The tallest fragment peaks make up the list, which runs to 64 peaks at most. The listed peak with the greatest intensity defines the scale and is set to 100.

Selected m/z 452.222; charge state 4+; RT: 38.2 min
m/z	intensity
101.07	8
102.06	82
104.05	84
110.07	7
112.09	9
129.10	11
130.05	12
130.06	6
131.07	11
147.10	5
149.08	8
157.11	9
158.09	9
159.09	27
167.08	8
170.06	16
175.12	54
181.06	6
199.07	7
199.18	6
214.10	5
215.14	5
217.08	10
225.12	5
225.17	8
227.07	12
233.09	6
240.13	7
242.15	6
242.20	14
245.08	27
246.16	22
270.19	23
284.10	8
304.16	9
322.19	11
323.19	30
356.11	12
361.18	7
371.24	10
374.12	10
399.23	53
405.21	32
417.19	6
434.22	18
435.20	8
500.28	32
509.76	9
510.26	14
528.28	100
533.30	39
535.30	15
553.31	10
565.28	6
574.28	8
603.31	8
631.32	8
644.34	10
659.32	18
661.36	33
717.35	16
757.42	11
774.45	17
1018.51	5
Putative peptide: RIEEMEDELQKTER, confident
Calculated monoisotopic mass: 1804.8625 Da
Share of listed intensity explained: 71%
Cleavages seen: 11 of 13
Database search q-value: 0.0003
Protein match: Transport and Golgi organization protein 1 homolog (MIA3, Q5JRA6)
Position in protein: 1572-1585
Taxon: Homo sapiens
Interpreted peaks: 101.07 Imm-Q | 102.06 Imm-E | 104.05 Imm-M | 112.09 Imm-R-NH3 | 157.11 y1-H2O+ | 158.09 y1-NH3+ | 175.12 y1+ | 217.08 int(ED-CO) | 227.07 int(ED-H2O) | 242.15 int(LQ) | 242.20 a2+ | 245.08 int(ED) | 270.19 b2+ | 304.16 y2+ | 356.11 int(EDE-H2O) | 371.24 a3+ | 374.12 int(EDE) | 399.23 b3+ | 405.21 y3+ | 500.28 a4+ | 509.76 y8++ | 510.26 b4-H2O+ | 528.28 b4+ | 533.30 y4+ | 565.28 y9-H2O++ | 574.28 y9++ | 631.32 a5+ | 644.34 y5-NH3+ | 659.32 b5+ | 661.36 y5+ | 757.42 y6-NH3+ | 774.45 y6+ | 1018.51 y8+

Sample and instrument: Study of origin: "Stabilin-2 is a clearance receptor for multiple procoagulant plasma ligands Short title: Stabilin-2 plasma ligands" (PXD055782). The sample was prepared from Homo sapiens. Recorded for this sample: material: cultured cells incubated with human plasma; treatment: human plasma and biotin (TurboID proximity labeling); extract: streptavidin pull-down of biotinylated proteins. The proteins underwent trypsin digestion. Recorded with HCD fragmentation (instrument: Q Exactive).